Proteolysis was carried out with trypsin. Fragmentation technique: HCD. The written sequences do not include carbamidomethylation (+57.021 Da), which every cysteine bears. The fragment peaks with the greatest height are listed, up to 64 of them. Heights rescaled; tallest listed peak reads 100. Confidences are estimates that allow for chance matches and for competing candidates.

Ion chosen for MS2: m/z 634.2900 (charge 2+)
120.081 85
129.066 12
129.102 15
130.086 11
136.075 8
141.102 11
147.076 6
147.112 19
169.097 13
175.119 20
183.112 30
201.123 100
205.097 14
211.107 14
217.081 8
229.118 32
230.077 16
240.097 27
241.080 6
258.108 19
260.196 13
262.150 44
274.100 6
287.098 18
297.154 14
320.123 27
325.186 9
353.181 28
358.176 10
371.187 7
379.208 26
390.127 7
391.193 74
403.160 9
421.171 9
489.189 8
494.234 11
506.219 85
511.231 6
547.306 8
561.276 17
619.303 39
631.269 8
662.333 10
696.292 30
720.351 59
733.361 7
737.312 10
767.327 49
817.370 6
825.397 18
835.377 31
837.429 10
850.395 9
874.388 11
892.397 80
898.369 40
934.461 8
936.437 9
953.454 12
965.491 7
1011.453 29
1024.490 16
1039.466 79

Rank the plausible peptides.
EVFGDTLN[Deamidated]ESR (confident)

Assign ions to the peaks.
y1 at 175.119; y2 at 262.150; y3 at 391.193; y4 at 506.219; y5 at 619.303; y6 at 720.351; y7 at 835.377; y8 at 892.397; y9 at 1039.466; b2 at 229.118; y4-NH3 at 489.189; y7-H2O at 817.370; y8-H2O at 874.388; y9-H2O²⁺ at 511.231; b2-H2O at 211.107; b3-H2O at 358.176; b6-H2O at 631.269; a2 at 201.123; int FG at 205.097; int DT at 217.081; int GDT at 274.100; int FGD at 320.123; int FGDT at 421.171; imm. F at 120.081

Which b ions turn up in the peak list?
b2.